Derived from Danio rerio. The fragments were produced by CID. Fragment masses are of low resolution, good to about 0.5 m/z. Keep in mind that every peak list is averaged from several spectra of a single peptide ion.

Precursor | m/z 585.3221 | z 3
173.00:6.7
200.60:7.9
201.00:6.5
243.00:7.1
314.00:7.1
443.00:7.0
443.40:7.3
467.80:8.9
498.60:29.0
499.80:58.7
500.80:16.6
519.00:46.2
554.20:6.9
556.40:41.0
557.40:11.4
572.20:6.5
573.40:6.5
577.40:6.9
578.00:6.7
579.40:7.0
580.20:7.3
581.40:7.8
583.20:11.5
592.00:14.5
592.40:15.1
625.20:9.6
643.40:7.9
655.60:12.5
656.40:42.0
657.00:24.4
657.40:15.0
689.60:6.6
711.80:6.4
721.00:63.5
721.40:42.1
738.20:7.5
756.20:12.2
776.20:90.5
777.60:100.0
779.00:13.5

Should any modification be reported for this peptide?
Yes, namely oxidation on M9.

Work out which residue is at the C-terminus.
R = arginine.

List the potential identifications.
SIIEEAIPM[Oxidation]VTGPKPR (near certain, 99%)

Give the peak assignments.
* 655.60 = y6
* 499.80 = y9++
* 556.40 = y10++
* 656.40 = y12++
* 721.00 = y13++
* 777.60 = y14++
* 519.00 = y14+++
* 443.40 = b4
* 572.20 = b5
* 643.40 = b6
* 592.00 = y11++ or b11-H2O++

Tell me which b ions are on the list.
b4, b5 and b6.

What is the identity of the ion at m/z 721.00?
The ion observed at m/z 721.00 is y13++. It represents the last 13 residues (EEAIPMVTGPKPR), charge 2+.

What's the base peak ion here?
That peak, m/z 777.60, is y14++: the last 14 residues (IEEAIPMVTGPKPR), charge 2+.